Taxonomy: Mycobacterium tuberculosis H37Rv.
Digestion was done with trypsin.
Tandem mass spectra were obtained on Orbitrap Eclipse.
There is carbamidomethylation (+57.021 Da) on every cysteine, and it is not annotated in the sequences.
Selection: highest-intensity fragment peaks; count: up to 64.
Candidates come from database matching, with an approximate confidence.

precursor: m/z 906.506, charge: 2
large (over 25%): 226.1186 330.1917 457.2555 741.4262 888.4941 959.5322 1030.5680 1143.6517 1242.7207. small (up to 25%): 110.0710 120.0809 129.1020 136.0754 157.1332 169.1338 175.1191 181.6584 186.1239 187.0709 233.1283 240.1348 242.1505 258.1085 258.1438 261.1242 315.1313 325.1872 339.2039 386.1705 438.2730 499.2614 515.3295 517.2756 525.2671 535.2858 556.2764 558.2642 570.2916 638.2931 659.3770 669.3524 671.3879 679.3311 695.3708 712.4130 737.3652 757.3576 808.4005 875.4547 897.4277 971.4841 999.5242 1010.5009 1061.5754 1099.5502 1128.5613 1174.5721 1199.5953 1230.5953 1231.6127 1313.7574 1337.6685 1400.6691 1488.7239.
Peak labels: 175.1191 = y1 +R, 515.3295 = y5, 741.4262 = y7 +PE, 888.4941 = y8 +F, 959.5322 = y9 +A, 1030.5680 = y10 +A, 1143.6517 = y11 +L, 1242.7207 = y12 +V, 1313.7574 = y13 +A, 242.1505 = b3 +LAG, 570.2916 = b6 +EQA, 669.3524 = b7 +V, 712.4130 = y14-H2O^2+, 157.1332 = a2, 258.1085 = AGE internal, 315.1313 = GEQ internal, 120.0809 = imm. F
Top hit: LAGEQAVLAAFPEAAVVR, 99%
Elemental formula: C82H134N22O24
Theoretical neutral mass: 1810.9941 Da
Share of listed intensity explained: 39%
Bond coverage: 10 of 17
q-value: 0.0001
From protein: dTDP-4-dehydrorhamnose reductase (rmlD, P9WH09)
Position in protein: 137-154
Species: Mycobacterium tuberculosis
Order not fixed by the main ion series: L1-G3, E4-Q5, P12-E13, A14-V17